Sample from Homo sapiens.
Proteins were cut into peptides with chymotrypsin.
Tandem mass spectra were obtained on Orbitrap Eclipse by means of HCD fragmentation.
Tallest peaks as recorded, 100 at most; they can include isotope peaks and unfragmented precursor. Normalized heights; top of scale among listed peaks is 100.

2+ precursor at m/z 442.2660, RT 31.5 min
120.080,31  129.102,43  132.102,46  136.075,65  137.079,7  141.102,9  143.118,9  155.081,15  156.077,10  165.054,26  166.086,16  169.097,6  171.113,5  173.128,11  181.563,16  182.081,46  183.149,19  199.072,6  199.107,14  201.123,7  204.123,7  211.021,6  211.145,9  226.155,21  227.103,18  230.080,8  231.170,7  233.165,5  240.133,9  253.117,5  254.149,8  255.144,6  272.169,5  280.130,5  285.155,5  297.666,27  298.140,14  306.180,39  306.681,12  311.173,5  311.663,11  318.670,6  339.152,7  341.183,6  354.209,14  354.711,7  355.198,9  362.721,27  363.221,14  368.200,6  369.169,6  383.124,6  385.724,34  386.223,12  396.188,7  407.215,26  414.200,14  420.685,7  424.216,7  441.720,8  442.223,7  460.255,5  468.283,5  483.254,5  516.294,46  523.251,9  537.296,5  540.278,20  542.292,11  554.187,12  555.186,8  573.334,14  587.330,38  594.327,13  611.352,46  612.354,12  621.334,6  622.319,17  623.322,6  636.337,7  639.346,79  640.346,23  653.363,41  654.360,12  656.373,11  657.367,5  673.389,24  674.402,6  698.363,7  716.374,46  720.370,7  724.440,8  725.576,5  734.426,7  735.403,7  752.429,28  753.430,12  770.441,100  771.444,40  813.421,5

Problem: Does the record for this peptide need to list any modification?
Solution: None.

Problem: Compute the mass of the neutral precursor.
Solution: Applying (m/z − 1.00728) × 2 yields 882.517 Da.

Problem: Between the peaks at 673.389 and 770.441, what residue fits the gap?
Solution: The spacing of 97.052 matches proline (P), whose residue mass is 97.053.

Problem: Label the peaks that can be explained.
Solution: 770.441 y7 | 639.346 int(PKEQGV) | 132.102 y1 | 653.363 b6 | 771.444 y7 isotope | 385.724 y7++ | 752.429 b7 | 673.389 y6 | 640.346 int(PKEQGV) isotope | 540.278 int(PKEQG) | 183.149 a2 | 414.200 int(EQGV) | 753.430 b7 isotope | 386.223 y7++ isotope | 654.360 b6 isotope | 355.198 int(PKE) | 211.145 b2 | 724.440 a7 | 231.170 y2 | 734.426 b7-H2O | 636.337 b6-NH3 | 735.403 b7-NH3 | 318.670 b6-NH3++ | 483.254 int(PKEQ) | 468.283 b4 | 285.155 int(QGV)

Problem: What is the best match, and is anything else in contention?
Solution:
#1 IPKEQGVL (confidence 0.98)